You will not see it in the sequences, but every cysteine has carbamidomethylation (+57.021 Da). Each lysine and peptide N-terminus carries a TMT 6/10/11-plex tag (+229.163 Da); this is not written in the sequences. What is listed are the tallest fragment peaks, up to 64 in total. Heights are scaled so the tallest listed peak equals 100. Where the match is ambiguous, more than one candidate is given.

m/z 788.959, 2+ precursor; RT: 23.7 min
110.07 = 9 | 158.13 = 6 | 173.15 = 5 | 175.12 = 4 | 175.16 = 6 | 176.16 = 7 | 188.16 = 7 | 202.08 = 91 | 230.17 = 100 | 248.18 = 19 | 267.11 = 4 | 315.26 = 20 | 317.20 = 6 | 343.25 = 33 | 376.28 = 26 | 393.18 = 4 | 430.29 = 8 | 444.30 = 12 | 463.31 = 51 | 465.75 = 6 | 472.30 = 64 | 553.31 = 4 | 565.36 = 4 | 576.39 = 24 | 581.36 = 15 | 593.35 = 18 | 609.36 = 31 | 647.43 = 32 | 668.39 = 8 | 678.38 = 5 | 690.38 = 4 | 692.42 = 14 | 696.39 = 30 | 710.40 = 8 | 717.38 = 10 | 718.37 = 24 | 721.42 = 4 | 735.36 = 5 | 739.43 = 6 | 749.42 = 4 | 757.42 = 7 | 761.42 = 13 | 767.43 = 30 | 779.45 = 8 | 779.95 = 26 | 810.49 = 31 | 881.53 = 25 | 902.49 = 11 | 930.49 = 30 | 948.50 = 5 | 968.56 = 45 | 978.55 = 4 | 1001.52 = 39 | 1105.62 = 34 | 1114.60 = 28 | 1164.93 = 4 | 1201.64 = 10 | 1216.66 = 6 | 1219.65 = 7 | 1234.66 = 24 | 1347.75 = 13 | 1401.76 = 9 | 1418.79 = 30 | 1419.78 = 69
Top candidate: LEHSAYAISK (99%)
PTMs: only the fixed ones
Formula: C66[13C]8H119N15[15N]2O20
Calculated mass: 1575.9026 Da
Bond coverage: 9 of 9
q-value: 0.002
Stretches of unproven order: none
Assignments:
- intact tag, 230.17
- b2, 472.30
- y2, 463.31
- y7, 968.56
- b7, 1001.52
- y8, 1105.62
- b1, 343.25
- y4, 647.43
- b3, 609.36
- y5, 810.49
- b6, 930.49
- b5, 767.43
- b4, 696.39
- b8, 1114.60
- y1, 376.28
- precursor-H2O^2, 779.95
- y6, 881.53
- y3, 576.39
- y9, 1234.66
- a1, 315.26
- a3, 581.36
- a2, 444.30
- a6, 902.49
- b9, 1201.64
- imm(H), 110.07
- a4, 668.39
- b6^2, 465.75
- a5, 739.43
- y9-H2O, 1216.66
- b4-H2O, 678.38
- y8^2, 553.31
- internal EH, 267.11
- internal SAYA, 393.18
- b5-H2O, 749.42

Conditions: Sample from Chryseobacterium sp. P567. Sample details: strain: WX1; material: cells; time: 24 h; medium: doxycycline degradation medium. The proteins were cleaved with trypsin. Mass spectrometer: Orbitrap Exploris 480. Fragmentation method: HCD.